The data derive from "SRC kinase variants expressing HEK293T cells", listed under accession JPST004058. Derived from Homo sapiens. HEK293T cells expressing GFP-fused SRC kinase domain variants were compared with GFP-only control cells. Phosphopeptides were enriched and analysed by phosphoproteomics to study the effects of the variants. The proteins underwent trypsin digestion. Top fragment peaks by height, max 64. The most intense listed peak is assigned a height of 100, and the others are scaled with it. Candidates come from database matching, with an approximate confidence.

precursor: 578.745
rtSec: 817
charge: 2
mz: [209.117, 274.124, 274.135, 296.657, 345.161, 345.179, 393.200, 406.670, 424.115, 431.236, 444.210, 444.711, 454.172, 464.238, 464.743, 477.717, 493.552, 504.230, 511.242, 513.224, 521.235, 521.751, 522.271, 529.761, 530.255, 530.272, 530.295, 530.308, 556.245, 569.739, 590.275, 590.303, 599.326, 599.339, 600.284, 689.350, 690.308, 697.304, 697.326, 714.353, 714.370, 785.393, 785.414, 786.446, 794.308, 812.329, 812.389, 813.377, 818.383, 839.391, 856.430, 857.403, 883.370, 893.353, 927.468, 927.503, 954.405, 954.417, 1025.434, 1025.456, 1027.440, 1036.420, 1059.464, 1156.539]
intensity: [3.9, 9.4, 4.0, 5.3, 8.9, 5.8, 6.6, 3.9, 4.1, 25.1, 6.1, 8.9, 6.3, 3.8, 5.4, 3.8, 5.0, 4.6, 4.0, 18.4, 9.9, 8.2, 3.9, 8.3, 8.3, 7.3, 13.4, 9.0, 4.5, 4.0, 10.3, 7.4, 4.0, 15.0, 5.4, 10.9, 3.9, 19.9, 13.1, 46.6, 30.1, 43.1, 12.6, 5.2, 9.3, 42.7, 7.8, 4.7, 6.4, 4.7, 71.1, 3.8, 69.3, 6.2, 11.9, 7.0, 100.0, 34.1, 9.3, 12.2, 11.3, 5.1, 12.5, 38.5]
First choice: MAAADS[Phospho]VQQR (99%)
Theoretical neutral mass: 1155.4744 Da
Source protein: Serine/arginine repetitive matrix protein 1 (SRRM1, Q8IYB3)
Protein positions: 473-482
Neutral mass: 1155.475 Da
Stretches of unproven order: Q8-R10
Labelled peaks: 431.236 [y3], 530.308 [y4], 697.304 [y5], 812.329 [y6], 406.670 [y6++], 883.370 [y7], 954.405 [y8], 1025.434 [y9], 513.224 [y9++], 274.124 [b3], 345.161 [b4], 599.326 [y5-H3PO4], 714.353 [y6-H3PO4], 785.393 [y7-H3PO4], 393.200 [y7-H3PO4++], 856.430 [y8-H3PO4], 927.468 [y9-H3PO4], 464.238 [y9-H3PO4++], 529.761 [p-H3PO4++], 569.739 [p-H2O++]